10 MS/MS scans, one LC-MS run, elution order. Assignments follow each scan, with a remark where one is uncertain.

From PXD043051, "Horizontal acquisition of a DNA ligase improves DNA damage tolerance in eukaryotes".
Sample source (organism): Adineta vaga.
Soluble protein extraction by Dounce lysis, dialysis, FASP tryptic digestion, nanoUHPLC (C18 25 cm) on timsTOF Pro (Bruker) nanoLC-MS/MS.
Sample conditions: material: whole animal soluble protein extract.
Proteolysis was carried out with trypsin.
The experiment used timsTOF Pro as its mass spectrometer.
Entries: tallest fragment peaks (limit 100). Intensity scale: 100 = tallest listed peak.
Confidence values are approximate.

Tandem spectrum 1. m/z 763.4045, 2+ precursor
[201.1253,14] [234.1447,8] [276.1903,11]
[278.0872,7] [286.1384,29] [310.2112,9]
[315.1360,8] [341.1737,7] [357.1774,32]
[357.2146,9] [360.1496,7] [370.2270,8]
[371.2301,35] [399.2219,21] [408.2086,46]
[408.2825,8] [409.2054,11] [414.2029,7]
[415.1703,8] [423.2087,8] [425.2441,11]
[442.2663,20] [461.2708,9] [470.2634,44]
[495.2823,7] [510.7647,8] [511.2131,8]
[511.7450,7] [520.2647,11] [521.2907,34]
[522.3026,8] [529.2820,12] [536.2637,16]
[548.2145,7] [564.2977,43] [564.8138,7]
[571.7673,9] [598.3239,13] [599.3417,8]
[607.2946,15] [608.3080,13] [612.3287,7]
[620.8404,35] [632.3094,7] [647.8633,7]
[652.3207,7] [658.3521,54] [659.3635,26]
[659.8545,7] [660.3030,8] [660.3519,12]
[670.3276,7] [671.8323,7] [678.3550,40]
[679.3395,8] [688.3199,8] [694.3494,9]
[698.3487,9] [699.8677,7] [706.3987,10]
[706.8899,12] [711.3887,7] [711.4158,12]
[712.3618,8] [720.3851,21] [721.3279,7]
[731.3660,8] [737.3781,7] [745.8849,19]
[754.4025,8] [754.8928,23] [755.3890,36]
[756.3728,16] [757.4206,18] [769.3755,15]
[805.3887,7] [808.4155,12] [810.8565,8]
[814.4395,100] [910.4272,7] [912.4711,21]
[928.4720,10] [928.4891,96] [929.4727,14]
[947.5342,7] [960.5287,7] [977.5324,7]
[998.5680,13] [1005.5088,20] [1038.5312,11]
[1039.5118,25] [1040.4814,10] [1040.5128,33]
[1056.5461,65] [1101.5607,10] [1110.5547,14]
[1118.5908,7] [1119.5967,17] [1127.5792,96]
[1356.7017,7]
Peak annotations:
234.1447 y2
408.2086 y4
521.2907 y5
658.3521 y6
757.4206 y7
814.4395 y8
928.4891 y9
1056.5461 y10
1127.5792 y11
564.2977 y11^2+
620.8404 y12^2+
678.3550 y13^2+
286.1384 b3
399.2219 b4
470.2634 b5
598.3239 b6
712.3618 b7
769.3755 b8
1005.5088 b10
1118.5908 b11
1038.5312 y10-H2O
1039.5118 y10-NH3
520.2647 y10-NH3^2+
1110.5547 y11-NH3
612.3287 y12-NH3^2+
694.3494 b7-H2O
1101.5607 b11-NH3
371.2301 a4
442.2663 a5
754.4025 precursor-H2O^2+
754.8928 precursor-NH3^2+
201.1253 int. IS
755.3890 precursor-NH3^2+ M+1
Peptide: GLDIAQNGVHISSSK (0.99)

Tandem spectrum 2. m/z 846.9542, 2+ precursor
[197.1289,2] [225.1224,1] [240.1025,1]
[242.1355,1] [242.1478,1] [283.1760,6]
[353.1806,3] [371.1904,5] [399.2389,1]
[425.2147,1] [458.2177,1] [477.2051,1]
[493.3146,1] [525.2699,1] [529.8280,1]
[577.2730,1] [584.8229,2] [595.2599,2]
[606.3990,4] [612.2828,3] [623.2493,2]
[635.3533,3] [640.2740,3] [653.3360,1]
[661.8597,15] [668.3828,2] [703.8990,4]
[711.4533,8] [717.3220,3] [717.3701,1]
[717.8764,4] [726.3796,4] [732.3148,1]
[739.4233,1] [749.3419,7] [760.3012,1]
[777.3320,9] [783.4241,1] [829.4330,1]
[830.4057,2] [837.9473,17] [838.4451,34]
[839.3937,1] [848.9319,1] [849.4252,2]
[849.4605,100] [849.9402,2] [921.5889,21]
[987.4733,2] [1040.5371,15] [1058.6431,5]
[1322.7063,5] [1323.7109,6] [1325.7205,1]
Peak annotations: -
Peptide: not identified

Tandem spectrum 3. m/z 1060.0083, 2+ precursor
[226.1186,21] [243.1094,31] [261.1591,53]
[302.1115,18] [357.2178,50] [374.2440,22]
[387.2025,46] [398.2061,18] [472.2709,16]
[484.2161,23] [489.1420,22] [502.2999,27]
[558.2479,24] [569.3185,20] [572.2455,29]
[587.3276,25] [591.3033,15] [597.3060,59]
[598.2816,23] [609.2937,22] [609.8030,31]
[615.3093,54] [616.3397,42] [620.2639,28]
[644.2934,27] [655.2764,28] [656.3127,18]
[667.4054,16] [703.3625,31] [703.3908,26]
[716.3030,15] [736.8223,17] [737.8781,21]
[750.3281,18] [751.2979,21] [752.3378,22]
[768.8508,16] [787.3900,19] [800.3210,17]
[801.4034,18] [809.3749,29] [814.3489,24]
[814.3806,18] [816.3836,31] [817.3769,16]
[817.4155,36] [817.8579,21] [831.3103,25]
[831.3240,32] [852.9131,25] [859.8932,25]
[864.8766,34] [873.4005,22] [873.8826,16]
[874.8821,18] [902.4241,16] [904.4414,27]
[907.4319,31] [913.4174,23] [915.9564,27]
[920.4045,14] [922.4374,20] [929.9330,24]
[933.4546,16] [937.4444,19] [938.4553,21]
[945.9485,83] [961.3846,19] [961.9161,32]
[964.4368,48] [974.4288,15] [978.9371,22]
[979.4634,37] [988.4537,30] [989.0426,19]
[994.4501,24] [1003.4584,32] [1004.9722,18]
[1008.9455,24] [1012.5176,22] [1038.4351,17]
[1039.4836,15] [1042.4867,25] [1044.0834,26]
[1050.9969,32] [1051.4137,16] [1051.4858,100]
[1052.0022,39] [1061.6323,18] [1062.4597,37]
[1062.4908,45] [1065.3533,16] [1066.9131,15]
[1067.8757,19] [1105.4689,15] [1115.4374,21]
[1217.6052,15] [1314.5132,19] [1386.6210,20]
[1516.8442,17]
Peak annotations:
261.1591 y2
374.2440 y3
502.2999 y4
616.3397 y5
703.3625 y6
817.4155 y7
1217.6052 y10
609.2937 y10^2+
852.9131 y15^2+
945.9485 y16^2+
1003.4584 y17^2+
615.3093 b5
787.3900 b7
902.4241 b8
752.3378 b13^2+
809.3749 b14^2+
873.4005 b15^2+
929.9330 b16^2+
357.2178 y3-NH3
1386.6210 y12-NH3
937.4444 y16-NH3^2+
994.4501 y17-H2O^2+
484.2161 b4-H2O
597.3060 b5-H2O
864.8766 b15-NH3^2+
387.2025 a3
1050.9969 precursor-H2O^2+
1051.4858 precursor-NH3^2+
Peptide: IDWSLTADREDNSNQINK (0.75)

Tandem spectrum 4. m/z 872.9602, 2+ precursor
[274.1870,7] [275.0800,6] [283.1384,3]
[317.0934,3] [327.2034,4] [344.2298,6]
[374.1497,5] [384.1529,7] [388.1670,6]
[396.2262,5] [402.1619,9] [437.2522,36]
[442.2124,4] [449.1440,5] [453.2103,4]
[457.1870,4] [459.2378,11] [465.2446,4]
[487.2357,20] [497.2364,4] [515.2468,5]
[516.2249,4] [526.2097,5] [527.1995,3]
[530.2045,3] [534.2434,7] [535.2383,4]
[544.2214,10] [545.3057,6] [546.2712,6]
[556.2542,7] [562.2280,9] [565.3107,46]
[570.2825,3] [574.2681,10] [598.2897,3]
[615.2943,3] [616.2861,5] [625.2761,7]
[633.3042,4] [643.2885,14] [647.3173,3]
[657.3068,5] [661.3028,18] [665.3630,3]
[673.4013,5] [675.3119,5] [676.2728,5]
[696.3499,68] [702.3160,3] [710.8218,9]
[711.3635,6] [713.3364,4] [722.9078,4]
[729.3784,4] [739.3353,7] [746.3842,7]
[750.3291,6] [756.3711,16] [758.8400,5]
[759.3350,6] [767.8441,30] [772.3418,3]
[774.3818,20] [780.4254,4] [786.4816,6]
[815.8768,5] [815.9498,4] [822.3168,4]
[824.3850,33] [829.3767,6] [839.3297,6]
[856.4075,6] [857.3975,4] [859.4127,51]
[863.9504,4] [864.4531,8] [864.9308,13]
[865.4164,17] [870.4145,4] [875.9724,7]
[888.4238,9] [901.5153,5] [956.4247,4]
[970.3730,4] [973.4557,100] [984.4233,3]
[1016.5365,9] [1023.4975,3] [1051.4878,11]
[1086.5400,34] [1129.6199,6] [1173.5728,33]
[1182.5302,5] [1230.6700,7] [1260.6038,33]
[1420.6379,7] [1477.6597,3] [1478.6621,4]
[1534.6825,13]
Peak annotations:
274.1870 y2
545.3057 y4
673.4013 y5
786.4816 y6
901.5153 y7
1016.5365 y8
1129.6199 y9
565.3107 y9^2+
1230.6700 y10
722.9078 y12^2+
402.1619 b4
515.2468 b5
616.2861 b6
729.3784 b7
384.1529 b4-H2O
497.2364 b5-H2O
598.2897 b6-H2O
711.3635 b7-H2O
863.9504 precursor-H2O^2+
864.4531 precursor-NH3^2+
Peptide: DANTLTLDDIKE(+14.02)QVR (0.85)

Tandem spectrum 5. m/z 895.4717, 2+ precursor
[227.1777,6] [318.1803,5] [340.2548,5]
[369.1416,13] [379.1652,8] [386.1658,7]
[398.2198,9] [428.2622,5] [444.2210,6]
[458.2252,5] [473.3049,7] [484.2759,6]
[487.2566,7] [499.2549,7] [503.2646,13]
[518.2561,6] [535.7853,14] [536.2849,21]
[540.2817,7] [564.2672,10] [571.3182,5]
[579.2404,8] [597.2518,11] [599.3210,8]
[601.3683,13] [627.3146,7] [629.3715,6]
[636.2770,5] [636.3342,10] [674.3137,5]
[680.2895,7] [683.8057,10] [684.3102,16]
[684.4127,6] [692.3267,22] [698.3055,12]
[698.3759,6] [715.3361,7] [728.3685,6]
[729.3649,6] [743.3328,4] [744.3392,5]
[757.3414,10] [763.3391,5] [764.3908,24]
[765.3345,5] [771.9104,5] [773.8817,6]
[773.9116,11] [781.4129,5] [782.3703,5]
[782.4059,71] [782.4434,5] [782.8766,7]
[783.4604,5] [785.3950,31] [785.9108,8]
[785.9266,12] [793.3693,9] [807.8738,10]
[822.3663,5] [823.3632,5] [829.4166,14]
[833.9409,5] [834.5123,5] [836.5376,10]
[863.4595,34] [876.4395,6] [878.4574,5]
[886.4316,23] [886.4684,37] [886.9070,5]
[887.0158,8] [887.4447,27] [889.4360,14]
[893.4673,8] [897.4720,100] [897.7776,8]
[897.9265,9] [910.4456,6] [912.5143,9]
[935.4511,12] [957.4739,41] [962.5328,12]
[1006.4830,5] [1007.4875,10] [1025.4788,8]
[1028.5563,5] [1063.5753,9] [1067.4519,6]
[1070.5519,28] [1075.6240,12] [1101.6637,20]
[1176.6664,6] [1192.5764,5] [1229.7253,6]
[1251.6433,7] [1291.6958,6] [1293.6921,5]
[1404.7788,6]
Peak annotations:
636.3342 y5
764.3908 y6
863.4595 y7
962.5328 y8
1075.6240 y9
1176.6664 y10
1291.6958 y11
1404.7788 y12
386.1658 b3
499.2549 b4
715.3361 b6
369.1416 b3-NH3
597.2518 b5-NH3
698.3055 b6-NH3
910.4456 b8-NH3
1251.6433 b11-NH3
886.4684 precursor-H2O^2+
Peptide: QQ(+0.98)QLDTLVVQNFVEK (0.70); QQQ(+0.98)LDTLVVQNFVEK (0.25)

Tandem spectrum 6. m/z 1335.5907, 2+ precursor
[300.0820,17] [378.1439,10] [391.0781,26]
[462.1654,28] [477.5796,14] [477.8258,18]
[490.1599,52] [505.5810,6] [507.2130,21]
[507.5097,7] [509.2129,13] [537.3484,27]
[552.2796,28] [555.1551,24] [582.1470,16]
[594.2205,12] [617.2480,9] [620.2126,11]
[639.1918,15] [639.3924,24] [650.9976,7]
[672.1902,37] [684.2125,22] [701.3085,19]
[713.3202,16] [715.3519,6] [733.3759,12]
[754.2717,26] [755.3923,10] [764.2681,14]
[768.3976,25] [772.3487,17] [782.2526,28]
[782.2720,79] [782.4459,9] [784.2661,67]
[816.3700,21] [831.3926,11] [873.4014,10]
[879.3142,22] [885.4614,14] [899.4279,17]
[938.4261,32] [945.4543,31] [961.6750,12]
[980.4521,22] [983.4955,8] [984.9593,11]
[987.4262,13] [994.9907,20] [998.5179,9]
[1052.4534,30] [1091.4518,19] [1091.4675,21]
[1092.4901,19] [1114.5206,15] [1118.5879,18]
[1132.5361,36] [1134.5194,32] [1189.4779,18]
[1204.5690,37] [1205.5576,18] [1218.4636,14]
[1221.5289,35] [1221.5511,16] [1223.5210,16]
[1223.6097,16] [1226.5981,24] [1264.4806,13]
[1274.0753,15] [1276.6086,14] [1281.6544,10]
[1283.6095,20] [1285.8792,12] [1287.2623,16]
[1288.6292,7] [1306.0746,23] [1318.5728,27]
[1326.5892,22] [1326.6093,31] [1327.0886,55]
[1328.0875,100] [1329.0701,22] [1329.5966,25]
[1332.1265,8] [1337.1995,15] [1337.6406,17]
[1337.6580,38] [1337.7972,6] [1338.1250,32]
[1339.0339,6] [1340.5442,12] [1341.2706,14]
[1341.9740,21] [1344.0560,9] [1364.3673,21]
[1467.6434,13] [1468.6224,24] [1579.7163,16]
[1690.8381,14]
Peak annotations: -
Peptide: no peptide assigned

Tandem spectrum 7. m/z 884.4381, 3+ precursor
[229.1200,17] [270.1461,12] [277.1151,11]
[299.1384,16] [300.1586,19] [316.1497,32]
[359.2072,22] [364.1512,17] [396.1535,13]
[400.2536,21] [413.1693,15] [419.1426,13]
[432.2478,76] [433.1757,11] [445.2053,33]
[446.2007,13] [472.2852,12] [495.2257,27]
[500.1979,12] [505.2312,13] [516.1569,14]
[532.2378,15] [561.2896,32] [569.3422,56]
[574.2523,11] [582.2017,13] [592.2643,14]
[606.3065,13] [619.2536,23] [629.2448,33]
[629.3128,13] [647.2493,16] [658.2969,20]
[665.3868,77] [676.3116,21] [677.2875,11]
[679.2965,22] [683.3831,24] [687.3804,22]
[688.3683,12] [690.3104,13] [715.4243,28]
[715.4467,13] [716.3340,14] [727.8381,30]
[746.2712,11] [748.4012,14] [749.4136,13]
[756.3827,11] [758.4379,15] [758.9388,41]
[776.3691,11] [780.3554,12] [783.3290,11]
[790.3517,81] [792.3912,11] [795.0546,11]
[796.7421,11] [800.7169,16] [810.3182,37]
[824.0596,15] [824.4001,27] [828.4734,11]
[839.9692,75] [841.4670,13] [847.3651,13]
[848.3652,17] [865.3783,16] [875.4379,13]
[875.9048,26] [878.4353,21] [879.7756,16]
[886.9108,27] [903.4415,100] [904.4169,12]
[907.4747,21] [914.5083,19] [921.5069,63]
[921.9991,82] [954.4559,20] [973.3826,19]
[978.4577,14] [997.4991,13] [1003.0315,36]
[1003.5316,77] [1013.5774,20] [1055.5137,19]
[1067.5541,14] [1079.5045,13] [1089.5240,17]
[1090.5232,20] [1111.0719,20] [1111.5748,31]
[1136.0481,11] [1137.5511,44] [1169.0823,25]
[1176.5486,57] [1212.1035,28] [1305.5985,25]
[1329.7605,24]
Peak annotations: -
Peptide: no reliable match

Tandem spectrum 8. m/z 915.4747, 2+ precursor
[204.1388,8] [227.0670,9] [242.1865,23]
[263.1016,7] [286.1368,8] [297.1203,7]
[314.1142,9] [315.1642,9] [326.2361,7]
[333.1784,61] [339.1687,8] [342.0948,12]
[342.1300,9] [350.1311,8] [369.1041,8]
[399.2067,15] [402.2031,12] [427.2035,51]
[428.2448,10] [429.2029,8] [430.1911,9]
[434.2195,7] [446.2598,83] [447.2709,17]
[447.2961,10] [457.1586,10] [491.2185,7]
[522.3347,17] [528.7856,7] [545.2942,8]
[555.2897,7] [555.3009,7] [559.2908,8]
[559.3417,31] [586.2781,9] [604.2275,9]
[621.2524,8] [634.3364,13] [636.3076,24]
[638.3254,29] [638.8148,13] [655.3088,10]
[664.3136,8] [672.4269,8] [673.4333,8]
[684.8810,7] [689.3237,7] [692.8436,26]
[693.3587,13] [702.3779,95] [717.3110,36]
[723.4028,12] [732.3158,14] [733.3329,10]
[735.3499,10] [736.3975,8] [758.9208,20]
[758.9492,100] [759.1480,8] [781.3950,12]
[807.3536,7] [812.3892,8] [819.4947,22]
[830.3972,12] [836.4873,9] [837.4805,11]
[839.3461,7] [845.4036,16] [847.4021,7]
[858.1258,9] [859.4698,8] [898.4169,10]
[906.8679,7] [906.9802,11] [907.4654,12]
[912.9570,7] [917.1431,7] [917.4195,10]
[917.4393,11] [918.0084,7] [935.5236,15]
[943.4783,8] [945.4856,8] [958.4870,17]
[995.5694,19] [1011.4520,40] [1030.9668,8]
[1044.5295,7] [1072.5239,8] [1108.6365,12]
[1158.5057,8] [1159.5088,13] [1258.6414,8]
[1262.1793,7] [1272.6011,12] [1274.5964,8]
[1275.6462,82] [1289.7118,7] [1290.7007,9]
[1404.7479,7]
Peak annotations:
333.1784 y3
446.2598 y4
559.3417 y5
672.4269 y6
819.4947 y7
1275.6462 y11
638.3254 y11^2+
702.3779 y12^2+
758.9208 y13^2+
314.1142 b3
427.2035 b4
555.3009 b5
781.3950 b7
1011.4520 b9
1158.5057 b10
636.3076 b11^2+
692.8436 b12^2+
315.1642 y3-H2O
428.2448 y4-H2O
1258.6414 y11-NH3
693.3587 y12-H2O^2+
634.3364 b6-H2O
399.2067 a4
242.1865 int. IK
263.1016 int. DF
342.1300 int. PED
457.1586 int. PEDD
604.2275 int. PEDDF
717.3110 int. PEDDFL
Peptide: C(+39.99)GIIKPEDDFLILEGK (0.70)

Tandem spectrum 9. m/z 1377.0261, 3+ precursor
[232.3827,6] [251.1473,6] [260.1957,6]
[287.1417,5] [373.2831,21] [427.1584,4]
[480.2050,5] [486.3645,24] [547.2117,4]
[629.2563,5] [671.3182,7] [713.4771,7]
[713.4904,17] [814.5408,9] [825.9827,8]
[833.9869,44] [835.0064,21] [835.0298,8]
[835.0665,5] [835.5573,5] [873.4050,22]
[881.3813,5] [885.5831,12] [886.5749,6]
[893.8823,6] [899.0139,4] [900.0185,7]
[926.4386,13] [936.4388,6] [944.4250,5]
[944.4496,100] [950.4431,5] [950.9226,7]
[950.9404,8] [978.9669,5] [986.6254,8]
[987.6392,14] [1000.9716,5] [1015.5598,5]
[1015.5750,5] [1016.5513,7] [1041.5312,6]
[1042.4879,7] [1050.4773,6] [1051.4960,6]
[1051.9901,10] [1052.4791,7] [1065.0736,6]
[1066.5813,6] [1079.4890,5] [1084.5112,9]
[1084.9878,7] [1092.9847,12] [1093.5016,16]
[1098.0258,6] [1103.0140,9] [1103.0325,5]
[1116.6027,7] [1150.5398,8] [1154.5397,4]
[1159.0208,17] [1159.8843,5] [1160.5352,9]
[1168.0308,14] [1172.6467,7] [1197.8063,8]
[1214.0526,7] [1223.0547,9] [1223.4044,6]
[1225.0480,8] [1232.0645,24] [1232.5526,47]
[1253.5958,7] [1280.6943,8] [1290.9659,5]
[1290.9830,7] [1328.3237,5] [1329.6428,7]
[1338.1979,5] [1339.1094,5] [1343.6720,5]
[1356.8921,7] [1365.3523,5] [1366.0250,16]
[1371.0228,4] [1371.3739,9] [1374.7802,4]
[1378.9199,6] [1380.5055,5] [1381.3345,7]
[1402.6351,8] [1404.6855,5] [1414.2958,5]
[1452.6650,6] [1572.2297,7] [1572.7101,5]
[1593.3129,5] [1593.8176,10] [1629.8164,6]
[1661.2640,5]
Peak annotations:
260.1957 y2
373.2831 y3
486.3645 y4
713.4904 y6
814.5408 y7
885.5831 y8
986.6254 y9
833.9869 y15^2+
1065.0736 y19^2+
1593.3129 y29^2+
251.1473 b2
873.4050 b8
944.4496 b9
1000.9716 b19^2+
1051.4960 b20^2+
1232.0645 b23^2+
1572.2297 b29^2+
926.4386 b9-H2O
1042.4879 b20-H2O^2+
1092.9847 b21-H2O^2+
1093.5016 b21-NH3^2+
1159.0208 b22-NH3^2+
1223.0547 b23-H2O^2+
1371.0228 precursor-H2O^3+
1371.3739 precursor-NH3^3+
1051.9901 b20^2+ M+1
1593.8176 y29^2+ M+1
Peptide: HLYAGE(+14.02)STATTDQPDSQLATTMEPLENNLTATNLLLLK (0.25)

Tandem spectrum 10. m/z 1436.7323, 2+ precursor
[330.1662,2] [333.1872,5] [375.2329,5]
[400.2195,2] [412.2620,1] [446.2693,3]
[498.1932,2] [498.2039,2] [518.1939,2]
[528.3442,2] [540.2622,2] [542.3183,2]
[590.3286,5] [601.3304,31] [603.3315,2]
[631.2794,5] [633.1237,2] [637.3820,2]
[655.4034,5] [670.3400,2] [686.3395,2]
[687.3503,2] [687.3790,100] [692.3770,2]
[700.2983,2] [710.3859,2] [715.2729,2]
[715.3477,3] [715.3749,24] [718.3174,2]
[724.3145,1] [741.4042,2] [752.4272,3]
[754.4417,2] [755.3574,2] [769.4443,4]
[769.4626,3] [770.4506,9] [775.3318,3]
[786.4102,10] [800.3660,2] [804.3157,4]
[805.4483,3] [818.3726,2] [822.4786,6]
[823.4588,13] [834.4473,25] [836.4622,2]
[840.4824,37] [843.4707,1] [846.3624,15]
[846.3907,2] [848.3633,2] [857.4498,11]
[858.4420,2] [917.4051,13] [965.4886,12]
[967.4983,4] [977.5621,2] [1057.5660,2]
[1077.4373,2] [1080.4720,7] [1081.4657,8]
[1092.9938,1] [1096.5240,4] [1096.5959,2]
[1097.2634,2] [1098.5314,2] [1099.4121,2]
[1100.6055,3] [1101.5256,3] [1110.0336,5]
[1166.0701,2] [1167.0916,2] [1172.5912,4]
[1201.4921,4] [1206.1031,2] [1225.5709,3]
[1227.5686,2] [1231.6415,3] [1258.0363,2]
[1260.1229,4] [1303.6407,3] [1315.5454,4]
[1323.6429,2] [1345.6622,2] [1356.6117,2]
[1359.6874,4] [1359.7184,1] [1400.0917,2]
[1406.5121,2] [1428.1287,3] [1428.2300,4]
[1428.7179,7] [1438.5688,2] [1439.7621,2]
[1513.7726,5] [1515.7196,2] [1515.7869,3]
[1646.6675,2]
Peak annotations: -
Peptide: no peptide assigned